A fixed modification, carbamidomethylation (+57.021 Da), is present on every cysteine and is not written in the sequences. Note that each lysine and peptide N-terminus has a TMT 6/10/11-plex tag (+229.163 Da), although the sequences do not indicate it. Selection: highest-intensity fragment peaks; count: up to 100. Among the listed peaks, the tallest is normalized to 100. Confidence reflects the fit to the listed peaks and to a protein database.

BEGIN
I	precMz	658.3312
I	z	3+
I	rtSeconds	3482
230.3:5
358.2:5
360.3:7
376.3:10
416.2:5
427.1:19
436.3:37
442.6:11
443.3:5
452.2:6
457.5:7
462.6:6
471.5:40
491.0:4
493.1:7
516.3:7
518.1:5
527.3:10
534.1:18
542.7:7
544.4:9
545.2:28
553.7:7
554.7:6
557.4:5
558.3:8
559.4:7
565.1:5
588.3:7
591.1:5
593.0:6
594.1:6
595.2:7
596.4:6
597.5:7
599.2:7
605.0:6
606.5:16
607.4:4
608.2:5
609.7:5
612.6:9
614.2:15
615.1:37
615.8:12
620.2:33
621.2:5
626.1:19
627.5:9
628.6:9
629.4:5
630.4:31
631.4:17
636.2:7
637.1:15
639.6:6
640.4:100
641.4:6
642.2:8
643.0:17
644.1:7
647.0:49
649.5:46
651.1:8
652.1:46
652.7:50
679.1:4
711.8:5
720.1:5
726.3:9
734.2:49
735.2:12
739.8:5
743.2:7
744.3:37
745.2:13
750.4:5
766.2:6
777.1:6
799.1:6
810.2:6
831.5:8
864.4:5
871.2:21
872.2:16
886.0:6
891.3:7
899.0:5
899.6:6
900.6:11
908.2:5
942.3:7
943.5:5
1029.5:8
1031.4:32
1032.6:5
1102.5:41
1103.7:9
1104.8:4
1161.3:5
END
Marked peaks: b1+ 358.2 | y7++ 436.3 | y8++ 471.5 | y9-H2O++ 527.3 | y4+ 534.1 | b3+ 558.3 | y11++ 615.1 | b10++ 620.2 | y5+ 647.0 | b5-H2O+ 726.3 | y6+ 734.2 | y6+ 13C 735.2 | b5+ 744.3 | b5+ 13C 745.2 | b6+ 831.5 | y7+ 871.2 | y8+ 942.3 | y8+ 13C 943.5 | b8+ 1031.4 | b8+ 13C 1032.6 | b9+ 1102.5 | b9+ 13C 1103.7
Likeliest peptide: QLSADSAEAHSLNMNR
How sure: 0.99
Calculated monoisotopic mass: 1971.9635 Da; Precursor mass error: +4.2 ppm; Matched intensity: 36%; Backbone bonds with an ion: 9 of 15; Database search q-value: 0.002; From protein: Serine/threonine-protein kinase SIK3 (Sik3, Q6P4S6); Protein positions: 912-927; Protein's organism: Mus musculus

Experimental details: The study covers Homo sapiens and Mus musculus. Experimental condition: material: hippocampus; tmt channels: Ubqln2 knockout and wild type littermates mixed; method: TMT10-plex SPS-MS3, Orbitrap Fusion; fraction: 11. Proteolysis was carried out with trypsin. MS/MS fragmentation: CID. Fragment masses are of low resolution, good to about 0.5 m/z.